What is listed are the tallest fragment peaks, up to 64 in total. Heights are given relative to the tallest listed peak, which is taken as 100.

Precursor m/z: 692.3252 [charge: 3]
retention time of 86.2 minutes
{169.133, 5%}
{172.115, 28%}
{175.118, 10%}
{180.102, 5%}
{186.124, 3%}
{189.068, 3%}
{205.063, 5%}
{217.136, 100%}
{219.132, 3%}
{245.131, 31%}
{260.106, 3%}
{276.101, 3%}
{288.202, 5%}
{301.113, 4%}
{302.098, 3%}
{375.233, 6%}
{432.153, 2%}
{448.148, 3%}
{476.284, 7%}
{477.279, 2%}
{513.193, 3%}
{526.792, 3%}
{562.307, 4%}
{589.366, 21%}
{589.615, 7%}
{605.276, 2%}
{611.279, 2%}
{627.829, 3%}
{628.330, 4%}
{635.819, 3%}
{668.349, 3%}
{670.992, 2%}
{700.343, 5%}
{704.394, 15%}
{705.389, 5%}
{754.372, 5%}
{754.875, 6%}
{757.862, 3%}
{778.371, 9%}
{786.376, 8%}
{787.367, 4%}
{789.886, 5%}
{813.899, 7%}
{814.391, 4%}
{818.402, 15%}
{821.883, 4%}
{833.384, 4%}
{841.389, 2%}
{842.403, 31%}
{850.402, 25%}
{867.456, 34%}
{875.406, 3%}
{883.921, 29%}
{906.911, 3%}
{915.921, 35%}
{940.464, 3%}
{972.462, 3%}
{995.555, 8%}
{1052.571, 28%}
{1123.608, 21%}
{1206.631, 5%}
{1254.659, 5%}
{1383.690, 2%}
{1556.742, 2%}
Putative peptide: MLM[Oxidation]GAGDEMAGKYDLTSLR (confidence 65%); alternatively MLMGAGDEM[Oxidation]AGKYDLTSLR (confidence 35%)
Positional isomers that this scan does not fully resolve.
From protein: acetate--CoA ligase (BATR1942_12650, A0ABM5M020)
Position in protein: 309-327
Taxon: Bacillus atrophaeus
Observed mass: 2073.954 Da
Explained peaks (first sequence): 175.118 is y1, 288.202 is y2, 375.233 is y3, 476.284 is y4, 589.366 is y5, 704.394 is y6, 867.456 is y7, 995.555 is y8, 1052.571 is y9, 526.792 is y9++, 1123.608 is y10, 562.307 is y10++, 1254.659 is y11, 627.829 is y11++, 1383.690 is y12, 778.371 is y14++, 813.899 is y15++, 842.403 is y16++, 915.921 is y17++, 972.462 is y18++, 245.131 is b2, 883.921 is y17-CH4SO++, 906.911 is y17-H2O++, 940.464 is y18-CH4SO++, 217.136 is a2, 670.992 is precursor-CH4SO+++, 186.124 is internal GK, 205.063 is internal M[Oxidation]G, 260.106 is internal MAG, 276.101 is internal M[Oxidation]GA, 301.113 is internal GAGD, 302.098 is internal GDE, 628.330 is y11++ isotope

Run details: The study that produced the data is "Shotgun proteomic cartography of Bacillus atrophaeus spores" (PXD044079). This sample is of Bacillus atrophaeus ATCC 9372 origin. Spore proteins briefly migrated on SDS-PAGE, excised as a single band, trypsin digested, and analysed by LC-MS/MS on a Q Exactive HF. Protein cleavage by trypsin. Instrument for these spectra: Q Exactive HF.